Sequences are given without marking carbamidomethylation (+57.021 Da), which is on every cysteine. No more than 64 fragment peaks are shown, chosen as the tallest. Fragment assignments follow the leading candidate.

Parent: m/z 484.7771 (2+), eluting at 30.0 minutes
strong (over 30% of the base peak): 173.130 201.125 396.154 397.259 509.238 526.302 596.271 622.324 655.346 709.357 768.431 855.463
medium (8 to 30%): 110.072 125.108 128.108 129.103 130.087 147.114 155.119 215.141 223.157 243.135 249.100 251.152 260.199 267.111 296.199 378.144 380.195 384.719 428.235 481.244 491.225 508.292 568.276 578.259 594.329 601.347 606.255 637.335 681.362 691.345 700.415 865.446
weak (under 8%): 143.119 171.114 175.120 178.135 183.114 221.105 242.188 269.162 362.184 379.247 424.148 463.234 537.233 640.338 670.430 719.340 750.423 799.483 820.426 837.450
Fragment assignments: {"Imm-H": 110.072, "y1-H2O": 129.103, "y1-NH3": 130.087, "y1": 147.114, "a2": 173.130, "b2-H2O": 183.114, "b2": 201.125, "int(LE-CO)": 215.141, "int(HI-CO)": 223.157, "y2-H2O": 242.188, "int(LE)": 243.135, "int(EH-H2O)": 249.100, "int(HI)": 251.152, "y2": 260.199, "int(EH)": 267.111, "b3-H2O": 296.199, "int(EHI-H2O)": 362.184, "int(EEH-H2O)": 378.144, "y3-H2O": 379.247, "int(EHI)": 380.195, "y6++": 384.719, "int(EEH)": 396.154, "y3": 397.259, "y7++": 428.235, "y4-H2O": 508.292, "int(LEEH)": 509.238, "y4": 526.302, "y5-H2O": 637.335, "y5": 655.346, "a6": 681.362, "b6-H2O": 691.345, "b6": 709.357, "y6-H2O": 750.423, "y6": 768.431, "y7-H2O": 837.450, "y7": 855.463}
Best candidate: LSLEEHIK (almost certain)
Mods: none | Molecular formula: C43H73N11O14 | Monoisotopic mass: 967.5338 Da | Mass error: +6.0 ppm | Taxon: Homo sapiens | Measured neutral mass: 967.540 Da | Order not shown by the fragments: none

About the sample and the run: The biological source of the sample is Homo sapiens. Enzymatic digestion was performed using trypsin. Fragmentation used: HCD.